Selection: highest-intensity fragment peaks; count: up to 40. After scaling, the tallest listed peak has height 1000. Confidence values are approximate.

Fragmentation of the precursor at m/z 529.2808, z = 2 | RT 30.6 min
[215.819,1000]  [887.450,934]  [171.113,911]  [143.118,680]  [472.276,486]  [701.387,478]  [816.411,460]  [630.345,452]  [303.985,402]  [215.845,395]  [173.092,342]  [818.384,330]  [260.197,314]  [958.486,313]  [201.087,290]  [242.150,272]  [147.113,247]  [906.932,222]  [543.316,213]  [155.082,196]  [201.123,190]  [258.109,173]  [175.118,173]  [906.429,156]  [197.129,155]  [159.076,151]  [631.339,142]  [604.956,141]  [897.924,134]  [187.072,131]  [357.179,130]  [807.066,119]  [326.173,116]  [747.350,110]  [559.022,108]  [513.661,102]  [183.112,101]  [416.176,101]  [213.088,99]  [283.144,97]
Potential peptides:
1. VAAN[Deamidated]ASAPDLK | very strong
Chemical formula: C45H76N12O17; Calculated monoisotopic mass: 1056.5451 Da; Error: +1.8 ppm; Matched intensity: 57%; Bond coverage: 9 of 10; Protein's organism: Bos taurus
Annotation:
ion	m/z
a2	143.12
y1	147.11
internal AS	159.08
b2	171.11
internal AN[Deamidated]	187.07
internal PD	213.09
b3	242.15
internal AAN[Deamidated]	258.11
y2	260.20
internal PDL	326.17
b4	357.18
y4	472.28
y5	543.32
y6	630.35
y7	701.39
y8	816.41
y9	887.45
y10	958.49

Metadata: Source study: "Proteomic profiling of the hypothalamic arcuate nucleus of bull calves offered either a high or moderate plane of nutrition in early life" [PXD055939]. organism=Bos taurus. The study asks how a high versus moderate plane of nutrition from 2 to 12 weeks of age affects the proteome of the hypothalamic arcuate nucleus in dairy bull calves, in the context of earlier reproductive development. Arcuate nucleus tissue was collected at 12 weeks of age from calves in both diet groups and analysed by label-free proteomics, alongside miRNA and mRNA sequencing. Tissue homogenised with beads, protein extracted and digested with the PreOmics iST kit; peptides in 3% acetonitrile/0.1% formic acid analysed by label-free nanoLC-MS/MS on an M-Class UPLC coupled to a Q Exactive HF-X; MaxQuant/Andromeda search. Sample conditions: material: hypothalamic arcuate nucleus. Digestion protease: trypsin. Fragmented by HCD.